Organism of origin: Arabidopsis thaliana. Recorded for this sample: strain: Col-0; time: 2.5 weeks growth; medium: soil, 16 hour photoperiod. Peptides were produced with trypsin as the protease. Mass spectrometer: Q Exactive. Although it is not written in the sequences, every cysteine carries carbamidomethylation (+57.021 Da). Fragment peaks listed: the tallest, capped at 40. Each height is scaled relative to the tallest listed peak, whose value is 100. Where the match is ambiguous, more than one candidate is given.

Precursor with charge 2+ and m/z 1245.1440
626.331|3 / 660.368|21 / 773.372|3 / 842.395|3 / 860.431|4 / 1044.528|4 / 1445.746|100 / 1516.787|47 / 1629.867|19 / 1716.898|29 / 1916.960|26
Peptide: PVQFTAESLAPEFNNAIPSSLTR, 90%
Calculated mass: 2488.2598 Da | Precursor mass error: +5.5 ppm | Bonds covered: 6 of 22 | Order not fixed by the main ion series: P1-T5, A6-E7, P11-I17, P18-R23
Assigned peaks: y6 (660.368) | y13 (1445.746) | y14 (1516.787) | y15 (1629.867) | y16 (1716.898) | y18 (1916.960) | b7 (773.372) | b8 (860.431) | b10 (1044.528) | b6-H2O (626.331) | b8-H2O (842.395)